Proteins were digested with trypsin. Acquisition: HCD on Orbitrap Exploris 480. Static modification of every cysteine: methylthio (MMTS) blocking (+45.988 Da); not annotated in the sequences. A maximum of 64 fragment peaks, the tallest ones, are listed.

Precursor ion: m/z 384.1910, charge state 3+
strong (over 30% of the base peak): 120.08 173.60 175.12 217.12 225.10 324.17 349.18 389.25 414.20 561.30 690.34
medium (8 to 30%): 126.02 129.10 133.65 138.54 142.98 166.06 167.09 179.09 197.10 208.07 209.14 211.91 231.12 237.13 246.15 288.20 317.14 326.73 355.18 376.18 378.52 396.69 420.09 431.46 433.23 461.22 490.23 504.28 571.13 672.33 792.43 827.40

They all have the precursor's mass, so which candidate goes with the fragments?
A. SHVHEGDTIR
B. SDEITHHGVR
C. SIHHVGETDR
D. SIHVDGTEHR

A: SHVHEGDTIR. Number of matched b and y ions: 12 for A, 1 for B, 1 for C and 1 for D.

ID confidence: 0.99
Assigned peaks: y(1) +R = 175.12, y(2) +I = 288.20, y(3) +T = 389.25, y(4) +D = 504.28, y(5) +G = 561.30, y(6) +E = 690.34, y(7) +H = 827.40, y(7)++ = 414.20, y(9)+++ +HV = 355.18, b(2) +SH = 225.10, b(3) +V = 324.17, b(4) +H = 461.22, b(4)++ = 231.12, y(6)-H2O = 672.33, a(2) = 197.10, a(4) = 433.23, internal HV-CO = 209.14, internal HV = 237.13